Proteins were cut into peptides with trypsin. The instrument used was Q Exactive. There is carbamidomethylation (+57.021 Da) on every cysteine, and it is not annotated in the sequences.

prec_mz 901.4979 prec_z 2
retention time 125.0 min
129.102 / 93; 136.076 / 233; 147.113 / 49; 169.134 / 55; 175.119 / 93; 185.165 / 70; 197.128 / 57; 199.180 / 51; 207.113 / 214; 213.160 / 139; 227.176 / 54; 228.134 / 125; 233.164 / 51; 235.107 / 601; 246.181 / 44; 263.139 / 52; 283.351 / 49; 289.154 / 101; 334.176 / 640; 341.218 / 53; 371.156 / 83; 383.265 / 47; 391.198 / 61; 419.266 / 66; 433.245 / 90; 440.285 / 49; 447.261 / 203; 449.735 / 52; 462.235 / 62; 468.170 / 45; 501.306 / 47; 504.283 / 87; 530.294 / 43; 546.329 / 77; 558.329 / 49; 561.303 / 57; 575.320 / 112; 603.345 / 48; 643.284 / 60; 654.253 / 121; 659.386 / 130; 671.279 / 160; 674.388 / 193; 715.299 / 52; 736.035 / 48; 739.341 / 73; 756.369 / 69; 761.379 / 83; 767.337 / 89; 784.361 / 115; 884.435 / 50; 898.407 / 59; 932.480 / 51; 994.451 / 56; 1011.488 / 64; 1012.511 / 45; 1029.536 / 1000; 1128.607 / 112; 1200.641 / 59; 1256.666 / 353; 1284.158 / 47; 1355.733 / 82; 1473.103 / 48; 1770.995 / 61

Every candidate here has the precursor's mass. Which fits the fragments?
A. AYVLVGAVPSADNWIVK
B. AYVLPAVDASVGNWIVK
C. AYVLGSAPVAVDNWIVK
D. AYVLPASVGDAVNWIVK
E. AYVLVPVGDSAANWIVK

AYVLVGAVPSADNWIVK (A). b and y ions that find a matching peak: 14 for A, 7 for B, 8 for C, 7 for D and 9 for E.

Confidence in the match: near certain, 99%
Interpreted peaks: 147.113: y1, 246.181: y2, 659.386: y5, 932.480: y8, 1029.536: y9, 1128.607: y10, 1256.666: y12, 1355.733: y13, 235.107: b2, 334.176: b3, 447.261: b4, 546.329: b5, 603.345: b6, 674.388: b7, 129.102: y1-H2O, 1012.511: y9-NH3, 207.113: a2, 419.266: a4, 169.134: int. VP-CO, 185.165: int. VL-CO, 197.128: int. VP, 213.160: int. VL, 228.134: int. VGA, 263.139: int. YV, 341.218: int. LVGA, 371.156: int. PSAD, 671.279: int. PSADNW, 136.076: imm. Y